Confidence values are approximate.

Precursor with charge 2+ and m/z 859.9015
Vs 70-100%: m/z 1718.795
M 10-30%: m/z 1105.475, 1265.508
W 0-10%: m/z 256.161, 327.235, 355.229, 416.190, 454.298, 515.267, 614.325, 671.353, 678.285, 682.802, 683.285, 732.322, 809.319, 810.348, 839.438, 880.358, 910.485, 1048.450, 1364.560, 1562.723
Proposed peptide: VGVVVC[+57.0215]GPAAMC[+57.0215]DEVR
ID confidence: 0.99
Molecular formula: C70H119N21O23S3
Monoisotopic mass: 1717.7950 Da
Mass error: -3.8 ppm
Cleavages seen: 9 of 15
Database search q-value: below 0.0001
Protein: FAD-binding FR-type domain-containing protein (PDIGIT_LOCUS2295, A0A9W4U6I1)
Matched peaks:
| m/z | ion |
|---|---|
| 256.161 | b3 |
| 327.235 | a4 |
| 355.229 | b4 |
| 454.298 | b5 |
| 614.325 | b6 |
| 671.353 | b7 |
| 678.285 | y5 |
| 682.802 | y12++ |
| 732.322 | y13++ |
| 809.319 | y6 |
| 839.438 | b9 |
| 880.358 | y7 |
| 910.485 | b10 |
| 1048.450 | y9 |
| 1105.475 | y10 |
| 1265.508 | y11 |
| 1364.560 | y12 |
| 1562.723 | y14 |
| 1718.795 | parent |

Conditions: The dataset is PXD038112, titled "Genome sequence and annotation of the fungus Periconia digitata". The sample was obtained from Periconia digitata. Conditions of this sample: strain: Y3 (CNCM I-4278); material: mycelium. The protease here was trypsin. Measured on timsTOF Pro.